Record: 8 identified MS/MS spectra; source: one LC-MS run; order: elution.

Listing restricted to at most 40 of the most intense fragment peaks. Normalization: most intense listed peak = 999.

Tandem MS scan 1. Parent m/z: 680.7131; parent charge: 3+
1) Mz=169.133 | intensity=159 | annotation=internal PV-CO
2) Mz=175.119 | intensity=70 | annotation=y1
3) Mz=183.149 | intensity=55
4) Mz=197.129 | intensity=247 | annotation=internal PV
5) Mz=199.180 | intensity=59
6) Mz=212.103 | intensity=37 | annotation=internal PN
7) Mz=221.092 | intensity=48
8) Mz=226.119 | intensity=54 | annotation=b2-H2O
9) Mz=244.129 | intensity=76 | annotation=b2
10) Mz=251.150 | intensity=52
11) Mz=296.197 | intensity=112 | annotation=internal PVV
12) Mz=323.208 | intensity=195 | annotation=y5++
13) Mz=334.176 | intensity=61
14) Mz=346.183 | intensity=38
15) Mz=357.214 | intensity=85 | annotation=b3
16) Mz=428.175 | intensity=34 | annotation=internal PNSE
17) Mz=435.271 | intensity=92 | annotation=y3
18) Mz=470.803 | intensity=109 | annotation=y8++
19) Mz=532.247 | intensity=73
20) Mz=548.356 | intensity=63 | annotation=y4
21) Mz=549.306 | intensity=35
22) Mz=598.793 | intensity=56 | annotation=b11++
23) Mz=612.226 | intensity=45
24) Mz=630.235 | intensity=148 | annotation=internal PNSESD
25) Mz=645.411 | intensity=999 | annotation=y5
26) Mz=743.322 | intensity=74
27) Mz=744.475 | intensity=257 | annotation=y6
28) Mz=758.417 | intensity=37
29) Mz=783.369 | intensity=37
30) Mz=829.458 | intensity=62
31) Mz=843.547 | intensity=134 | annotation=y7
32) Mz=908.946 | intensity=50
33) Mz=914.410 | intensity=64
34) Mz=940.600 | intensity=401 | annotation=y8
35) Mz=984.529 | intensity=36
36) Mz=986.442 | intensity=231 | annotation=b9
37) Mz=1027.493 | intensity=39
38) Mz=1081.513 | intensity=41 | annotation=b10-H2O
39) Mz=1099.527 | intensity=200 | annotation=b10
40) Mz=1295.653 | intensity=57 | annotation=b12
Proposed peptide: DKIPNSESDLPVVPIFIR picked at isotope +1
Match probability: 99%
Alternatives: none in contention
Monoisotopic mass: 2038.1099 Da
Intensity explained: 82%
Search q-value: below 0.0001
Source protein: NADPH--cytochrome P450 reductase (PSYICH_LOCUS1634, A0A9P0CGC0)

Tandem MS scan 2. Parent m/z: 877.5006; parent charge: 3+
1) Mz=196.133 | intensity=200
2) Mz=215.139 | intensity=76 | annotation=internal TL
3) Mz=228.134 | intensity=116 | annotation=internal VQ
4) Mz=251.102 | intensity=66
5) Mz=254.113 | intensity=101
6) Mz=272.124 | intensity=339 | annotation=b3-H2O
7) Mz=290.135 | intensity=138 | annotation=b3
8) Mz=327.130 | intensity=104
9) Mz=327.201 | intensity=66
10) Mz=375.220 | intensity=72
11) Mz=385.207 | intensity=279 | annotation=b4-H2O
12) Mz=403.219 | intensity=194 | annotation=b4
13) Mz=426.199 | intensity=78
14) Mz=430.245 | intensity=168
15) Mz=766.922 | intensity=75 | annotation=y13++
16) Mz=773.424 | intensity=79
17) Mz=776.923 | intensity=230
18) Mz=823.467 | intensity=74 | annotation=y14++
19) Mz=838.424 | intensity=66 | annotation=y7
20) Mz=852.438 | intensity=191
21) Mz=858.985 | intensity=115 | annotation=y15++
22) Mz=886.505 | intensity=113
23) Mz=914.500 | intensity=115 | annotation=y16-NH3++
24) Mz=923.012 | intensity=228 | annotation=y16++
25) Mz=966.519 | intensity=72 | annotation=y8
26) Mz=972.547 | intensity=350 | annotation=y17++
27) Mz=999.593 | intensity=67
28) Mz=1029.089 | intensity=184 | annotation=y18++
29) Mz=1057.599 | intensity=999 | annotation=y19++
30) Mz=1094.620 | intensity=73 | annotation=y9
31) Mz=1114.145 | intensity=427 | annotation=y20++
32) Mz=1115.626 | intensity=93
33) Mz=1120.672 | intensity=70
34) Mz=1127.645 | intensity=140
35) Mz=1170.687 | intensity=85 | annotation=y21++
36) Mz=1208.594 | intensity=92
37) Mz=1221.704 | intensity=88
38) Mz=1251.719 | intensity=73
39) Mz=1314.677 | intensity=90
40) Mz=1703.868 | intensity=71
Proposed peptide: STTLLGLVQALSTHLKKNVFATMR picked at isotope +1
Match probability: 99%
Alternatives: none in contention
Monoisotopic mass: 2628.4785 Da
Intensity explained: 64%
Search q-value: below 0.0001
Source protein: C-1-tetrahydrofolate synthase, cytoplasmic (PSYICH_LOCUS15104, A0A9P0GLG2)

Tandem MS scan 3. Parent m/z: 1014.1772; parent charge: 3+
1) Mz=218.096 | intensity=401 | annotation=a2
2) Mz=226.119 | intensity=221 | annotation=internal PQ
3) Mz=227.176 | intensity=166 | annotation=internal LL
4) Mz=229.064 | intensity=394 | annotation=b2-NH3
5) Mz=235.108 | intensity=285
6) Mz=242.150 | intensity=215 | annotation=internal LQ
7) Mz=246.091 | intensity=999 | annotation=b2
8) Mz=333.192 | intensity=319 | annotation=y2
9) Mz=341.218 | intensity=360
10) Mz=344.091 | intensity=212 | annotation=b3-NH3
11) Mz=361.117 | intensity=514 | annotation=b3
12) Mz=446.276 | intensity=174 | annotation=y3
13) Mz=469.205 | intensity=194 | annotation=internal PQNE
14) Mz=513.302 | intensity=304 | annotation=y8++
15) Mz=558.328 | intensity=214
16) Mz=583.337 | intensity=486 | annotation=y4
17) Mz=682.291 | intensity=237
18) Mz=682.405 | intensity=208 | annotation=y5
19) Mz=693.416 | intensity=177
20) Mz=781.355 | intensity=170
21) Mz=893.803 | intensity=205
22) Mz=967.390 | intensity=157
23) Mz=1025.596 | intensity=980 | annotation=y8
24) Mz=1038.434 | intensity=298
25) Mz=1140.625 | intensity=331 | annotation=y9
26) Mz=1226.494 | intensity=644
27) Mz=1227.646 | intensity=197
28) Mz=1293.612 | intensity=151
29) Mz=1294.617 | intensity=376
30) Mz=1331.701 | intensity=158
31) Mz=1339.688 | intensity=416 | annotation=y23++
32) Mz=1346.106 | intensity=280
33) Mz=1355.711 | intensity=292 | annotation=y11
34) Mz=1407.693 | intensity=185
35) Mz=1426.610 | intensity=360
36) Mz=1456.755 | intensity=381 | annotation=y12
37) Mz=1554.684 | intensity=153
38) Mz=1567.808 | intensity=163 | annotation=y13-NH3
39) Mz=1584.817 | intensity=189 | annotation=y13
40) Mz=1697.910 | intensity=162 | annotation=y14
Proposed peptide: NMDPQNENVVSLLQTSQDPFVVHIWK picked at isotope +2
Match probability: 85%
Alternatives: none of these, 15%
Monoisotopic mass: 3037.4968 Da
Intensity explained: 63%
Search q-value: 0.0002
Source protein: Myosin heavy chain, non-muscle (PSYICH_LOCUS2261, A0A9P0CKH4)

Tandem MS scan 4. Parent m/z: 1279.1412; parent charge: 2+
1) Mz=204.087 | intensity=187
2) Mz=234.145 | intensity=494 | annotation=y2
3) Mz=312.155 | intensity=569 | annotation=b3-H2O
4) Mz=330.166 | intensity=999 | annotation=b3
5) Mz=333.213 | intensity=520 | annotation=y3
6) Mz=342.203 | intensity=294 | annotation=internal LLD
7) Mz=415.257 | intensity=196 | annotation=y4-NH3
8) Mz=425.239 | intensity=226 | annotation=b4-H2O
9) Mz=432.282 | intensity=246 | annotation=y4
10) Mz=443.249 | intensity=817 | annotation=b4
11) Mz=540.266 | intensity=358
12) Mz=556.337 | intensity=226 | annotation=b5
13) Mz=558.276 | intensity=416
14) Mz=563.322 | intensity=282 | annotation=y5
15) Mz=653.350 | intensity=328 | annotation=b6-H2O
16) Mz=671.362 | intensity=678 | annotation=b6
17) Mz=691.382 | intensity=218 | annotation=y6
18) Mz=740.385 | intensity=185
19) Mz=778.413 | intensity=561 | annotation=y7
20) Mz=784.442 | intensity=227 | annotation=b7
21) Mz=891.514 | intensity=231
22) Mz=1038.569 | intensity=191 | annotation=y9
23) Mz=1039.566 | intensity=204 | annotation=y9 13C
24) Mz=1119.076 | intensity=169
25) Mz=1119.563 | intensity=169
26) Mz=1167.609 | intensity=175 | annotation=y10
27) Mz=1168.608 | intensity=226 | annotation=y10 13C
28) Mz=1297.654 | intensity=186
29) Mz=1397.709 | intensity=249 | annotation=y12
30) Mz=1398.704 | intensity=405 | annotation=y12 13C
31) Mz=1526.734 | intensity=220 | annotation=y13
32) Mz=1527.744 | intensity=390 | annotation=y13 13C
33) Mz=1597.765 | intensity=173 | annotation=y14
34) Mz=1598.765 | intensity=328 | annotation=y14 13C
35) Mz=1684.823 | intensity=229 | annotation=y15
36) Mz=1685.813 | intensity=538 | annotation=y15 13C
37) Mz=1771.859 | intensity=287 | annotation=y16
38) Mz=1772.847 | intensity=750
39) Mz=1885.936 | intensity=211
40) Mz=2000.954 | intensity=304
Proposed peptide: ISELLDLSSAETEEFLSQMVVSK picked at isotope +2
Match probability: 99%
Alternatives: none in contention
Monoisotopic mass: 2554.2724 Da
Intensity explained: 77%
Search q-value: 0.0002
Source protein: PCI domain-containing protein (PSYICH_LOCUS10605, A0A9P0GHI3)

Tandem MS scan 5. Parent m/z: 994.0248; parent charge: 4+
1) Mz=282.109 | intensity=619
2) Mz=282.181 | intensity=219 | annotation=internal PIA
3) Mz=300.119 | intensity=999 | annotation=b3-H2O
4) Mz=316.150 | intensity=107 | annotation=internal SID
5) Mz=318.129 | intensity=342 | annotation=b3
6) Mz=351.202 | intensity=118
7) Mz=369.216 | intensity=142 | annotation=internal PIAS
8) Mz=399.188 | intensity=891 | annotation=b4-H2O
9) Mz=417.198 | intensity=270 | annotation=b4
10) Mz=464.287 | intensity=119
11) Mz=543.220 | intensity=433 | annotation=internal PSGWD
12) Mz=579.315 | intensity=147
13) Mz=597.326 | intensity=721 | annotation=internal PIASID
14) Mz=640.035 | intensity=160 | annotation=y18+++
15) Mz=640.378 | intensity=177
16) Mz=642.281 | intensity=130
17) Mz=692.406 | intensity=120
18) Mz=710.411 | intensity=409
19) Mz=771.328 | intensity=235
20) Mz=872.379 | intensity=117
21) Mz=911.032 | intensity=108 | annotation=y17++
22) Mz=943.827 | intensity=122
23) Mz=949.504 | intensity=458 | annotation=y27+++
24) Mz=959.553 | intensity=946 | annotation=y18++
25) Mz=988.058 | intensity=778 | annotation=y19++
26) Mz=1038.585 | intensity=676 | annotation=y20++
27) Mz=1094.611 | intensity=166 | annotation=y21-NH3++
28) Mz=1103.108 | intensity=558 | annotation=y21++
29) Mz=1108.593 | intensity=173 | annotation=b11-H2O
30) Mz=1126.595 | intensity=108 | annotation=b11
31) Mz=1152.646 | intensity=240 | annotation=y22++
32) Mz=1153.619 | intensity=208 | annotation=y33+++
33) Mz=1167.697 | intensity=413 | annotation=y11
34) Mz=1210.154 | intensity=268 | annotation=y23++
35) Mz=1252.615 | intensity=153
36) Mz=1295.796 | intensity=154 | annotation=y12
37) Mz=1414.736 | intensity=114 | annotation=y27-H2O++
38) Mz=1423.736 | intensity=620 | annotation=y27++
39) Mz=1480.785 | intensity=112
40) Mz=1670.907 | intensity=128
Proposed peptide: DTTVPIASIDIPSGWDVETGPPEDAIKPDLLISLTAPK picked at isotope +1
Match probability: 90%
Alternatives: none in contention
Monoisotopic mass: 3971.0667 Da
Intensity explained: 79%
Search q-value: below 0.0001
Source protein: NAD(P)H-hydrate epimerase (PSYICH_LOCUS5399, A0A9P0CRE9)

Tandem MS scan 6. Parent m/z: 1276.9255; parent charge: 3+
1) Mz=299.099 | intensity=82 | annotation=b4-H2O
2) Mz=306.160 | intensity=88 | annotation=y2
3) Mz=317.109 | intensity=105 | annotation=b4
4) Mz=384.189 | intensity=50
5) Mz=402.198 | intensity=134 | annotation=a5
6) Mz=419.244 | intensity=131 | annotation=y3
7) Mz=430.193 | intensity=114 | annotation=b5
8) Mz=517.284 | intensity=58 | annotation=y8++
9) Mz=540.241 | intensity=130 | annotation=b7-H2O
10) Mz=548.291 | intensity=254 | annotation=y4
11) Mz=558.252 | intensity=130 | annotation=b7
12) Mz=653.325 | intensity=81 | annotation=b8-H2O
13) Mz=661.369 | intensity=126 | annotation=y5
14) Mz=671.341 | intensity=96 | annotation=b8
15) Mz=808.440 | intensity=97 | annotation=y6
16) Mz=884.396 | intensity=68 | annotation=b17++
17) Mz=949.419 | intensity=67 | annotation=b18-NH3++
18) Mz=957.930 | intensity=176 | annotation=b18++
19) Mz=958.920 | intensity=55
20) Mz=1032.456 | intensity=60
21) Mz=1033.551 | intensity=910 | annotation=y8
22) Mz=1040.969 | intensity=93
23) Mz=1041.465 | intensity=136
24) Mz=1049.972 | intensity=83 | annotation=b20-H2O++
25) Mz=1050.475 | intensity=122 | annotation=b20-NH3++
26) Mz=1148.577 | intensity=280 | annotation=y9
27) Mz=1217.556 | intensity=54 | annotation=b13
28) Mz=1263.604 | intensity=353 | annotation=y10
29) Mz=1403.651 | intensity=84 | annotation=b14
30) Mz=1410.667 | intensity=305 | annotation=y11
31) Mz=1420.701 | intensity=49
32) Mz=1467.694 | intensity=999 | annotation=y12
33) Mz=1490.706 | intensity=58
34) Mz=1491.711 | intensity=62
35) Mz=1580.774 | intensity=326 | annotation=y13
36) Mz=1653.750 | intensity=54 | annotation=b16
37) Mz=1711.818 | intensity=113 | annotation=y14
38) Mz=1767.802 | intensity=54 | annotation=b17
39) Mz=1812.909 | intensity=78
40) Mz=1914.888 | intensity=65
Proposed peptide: DGSGIGAIDTSKDWSYNFTTMLGFDDPQFIELMR picked at isotope +1
Match probability: 99%
Alternatives: none in contention
Monoisotopic mass: 3826.7495 Da
Intensity explained: 89%
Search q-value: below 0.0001
Source protein: Citrate synthase (PSYICH_LOCUS8557, A0A9P0CYN4)

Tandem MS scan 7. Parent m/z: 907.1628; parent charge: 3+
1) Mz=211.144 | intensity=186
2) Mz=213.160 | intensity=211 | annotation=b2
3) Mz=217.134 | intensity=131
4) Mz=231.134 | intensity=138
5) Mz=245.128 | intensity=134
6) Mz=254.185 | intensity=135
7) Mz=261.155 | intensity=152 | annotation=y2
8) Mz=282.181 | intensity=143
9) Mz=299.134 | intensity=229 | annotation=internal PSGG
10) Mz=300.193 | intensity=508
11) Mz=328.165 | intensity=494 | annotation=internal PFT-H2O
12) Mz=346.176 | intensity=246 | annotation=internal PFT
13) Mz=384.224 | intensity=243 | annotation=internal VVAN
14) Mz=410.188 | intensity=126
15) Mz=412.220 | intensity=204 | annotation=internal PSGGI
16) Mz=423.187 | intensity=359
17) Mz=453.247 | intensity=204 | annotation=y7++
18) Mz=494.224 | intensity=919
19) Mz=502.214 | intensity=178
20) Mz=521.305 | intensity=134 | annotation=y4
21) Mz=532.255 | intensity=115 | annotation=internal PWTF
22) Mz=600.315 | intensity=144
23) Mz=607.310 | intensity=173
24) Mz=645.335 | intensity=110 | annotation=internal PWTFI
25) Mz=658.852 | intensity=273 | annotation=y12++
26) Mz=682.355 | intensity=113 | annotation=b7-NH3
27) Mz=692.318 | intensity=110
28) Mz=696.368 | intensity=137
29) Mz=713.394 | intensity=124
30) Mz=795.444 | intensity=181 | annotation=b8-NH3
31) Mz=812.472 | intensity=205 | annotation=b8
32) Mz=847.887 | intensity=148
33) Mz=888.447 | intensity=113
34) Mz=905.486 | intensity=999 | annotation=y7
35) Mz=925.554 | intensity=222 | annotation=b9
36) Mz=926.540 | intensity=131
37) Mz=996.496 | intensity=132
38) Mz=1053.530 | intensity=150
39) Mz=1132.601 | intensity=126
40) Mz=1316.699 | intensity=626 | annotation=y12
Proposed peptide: LVVANMALLPFTMPSGGIPWTFINK picked at isotope +2
Match probability: 90%
Alternatives: none in contention
Monoisotopic mass: 2716.4485 Da
Intensity explained: 53%
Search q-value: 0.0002
Source protein: Fatty acyl-CoA reductase (PSYICH_LOCUS503, A0A9P0CHH5)

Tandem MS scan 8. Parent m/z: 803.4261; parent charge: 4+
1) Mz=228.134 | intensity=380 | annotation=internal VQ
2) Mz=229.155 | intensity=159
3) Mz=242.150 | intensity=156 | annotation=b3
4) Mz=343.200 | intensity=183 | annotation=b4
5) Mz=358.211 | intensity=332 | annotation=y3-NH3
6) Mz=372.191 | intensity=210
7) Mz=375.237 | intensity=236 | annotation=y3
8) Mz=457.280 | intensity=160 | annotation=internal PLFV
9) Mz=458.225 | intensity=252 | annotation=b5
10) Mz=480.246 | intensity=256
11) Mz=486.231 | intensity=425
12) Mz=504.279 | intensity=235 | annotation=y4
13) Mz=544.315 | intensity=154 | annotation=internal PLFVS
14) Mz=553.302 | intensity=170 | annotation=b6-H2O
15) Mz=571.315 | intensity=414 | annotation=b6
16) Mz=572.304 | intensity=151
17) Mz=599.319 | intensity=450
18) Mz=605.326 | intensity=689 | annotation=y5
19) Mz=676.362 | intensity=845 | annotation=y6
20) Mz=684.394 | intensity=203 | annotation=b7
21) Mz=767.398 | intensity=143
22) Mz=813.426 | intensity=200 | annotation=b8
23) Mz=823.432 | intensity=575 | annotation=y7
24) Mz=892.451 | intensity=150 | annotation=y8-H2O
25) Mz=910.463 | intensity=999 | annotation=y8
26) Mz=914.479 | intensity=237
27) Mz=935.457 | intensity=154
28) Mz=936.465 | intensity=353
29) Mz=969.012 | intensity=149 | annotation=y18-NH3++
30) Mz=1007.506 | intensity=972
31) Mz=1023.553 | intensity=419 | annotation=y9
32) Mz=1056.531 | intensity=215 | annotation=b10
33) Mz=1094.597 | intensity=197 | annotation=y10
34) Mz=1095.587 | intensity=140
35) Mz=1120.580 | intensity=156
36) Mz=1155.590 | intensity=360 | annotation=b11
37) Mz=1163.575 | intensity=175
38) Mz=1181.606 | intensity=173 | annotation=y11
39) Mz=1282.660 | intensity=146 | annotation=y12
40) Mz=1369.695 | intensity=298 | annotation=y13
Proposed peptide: GAITDILEENVVQPLFVSTSALSFATETVR picked at isotope +3
Match probability: 95%
Alternatives: none in contention
Monoisotopic mass: 3206.6711 Da
Intensity explained: 68%
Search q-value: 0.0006
Source protein: T-complex protein 1 subunit delta (PSYICH_LOCUS4729, A0A9P0GAJ2)

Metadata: Source species: Psylliodes chrysocephalus. The sample: material: whole body, adult females (pool of 4). Protein cleavage by trypsin. Note that the data were acquired on Q Exactive with HCD fragmentation.